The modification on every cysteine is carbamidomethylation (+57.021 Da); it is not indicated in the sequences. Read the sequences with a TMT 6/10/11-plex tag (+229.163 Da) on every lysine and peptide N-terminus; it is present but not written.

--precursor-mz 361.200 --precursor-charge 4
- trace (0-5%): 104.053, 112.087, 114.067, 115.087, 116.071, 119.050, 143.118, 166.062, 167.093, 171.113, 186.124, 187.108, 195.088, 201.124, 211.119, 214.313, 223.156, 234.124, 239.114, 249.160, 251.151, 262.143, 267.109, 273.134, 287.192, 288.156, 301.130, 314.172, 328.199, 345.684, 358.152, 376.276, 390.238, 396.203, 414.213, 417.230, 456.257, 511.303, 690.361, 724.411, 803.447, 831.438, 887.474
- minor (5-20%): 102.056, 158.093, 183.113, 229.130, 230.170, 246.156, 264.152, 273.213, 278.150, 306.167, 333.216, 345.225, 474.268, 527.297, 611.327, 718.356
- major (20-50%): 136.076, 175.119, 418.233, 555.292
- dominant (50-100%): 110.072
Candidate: MGHYLHEVAR (0.90)
Modified residues: only the fixed ones
Molecular formula: C61[13C]4H101N18[15N]O16S
Monoisotopic mass: 1440.7499 Da
Matched intensity: 84%
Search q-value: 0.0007
Protein match: Albumin (Alb, P07724)
Protein's organism: Mus musculus
Precursor neutral mass: 1440.771 Da
Residues whose order the peaks leave open: M1-G2
Assigned peaks: 102.056 = immonium E; 104.053 = immonium M; 110.072 = immonium H; 112.087 = immonium R-NH3; 136.076 = immonium Y; 143.118 = int(VA-CO); 158.093 = y(1)-NH3; 167.093 = int(GH-CO); 171.113 = int(VA); 175.119 = y(1); 195.088 = int(GH); 223.156 = int(LH-CO); 229.130 = y(2)-NH3; 230.170 = tag ion; 239.114 = int(HE-CO); 246.156 = y(2); 251.151 = int(LH); 267.109 = int(HE); 273.134 = int(HY-CO); 278.150 = b(3)(2+); 301.130 = int(HY); 306.167 = y(5)(2+); 328.199 = y(3)-NH3; 333.216 = a(1); 345.225 = y(3); 358.152 = int(GHY); 390.238 = a(2); 414.213 = int(HYL); 418.233 = b(2); 456.257 = y(4)-H2O; 474.268 = y(4); 527.297 = a(3); 555.292 = b(3); 611.327 = y(5); 690.361 = a(4); 718.356 = b(4); 724.411 = y(6); 803.447 = a(5); 831.438 = b(5); 887.474 = y(7)

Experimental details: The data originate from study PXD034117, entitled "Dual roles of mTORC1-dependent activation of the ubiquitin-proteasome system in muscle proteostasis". Sampled organism(s): Mus musculus. Recorded for this sample: material: skeletal muscle. Enzyme: trypsin. Measured on Q Exactive HF.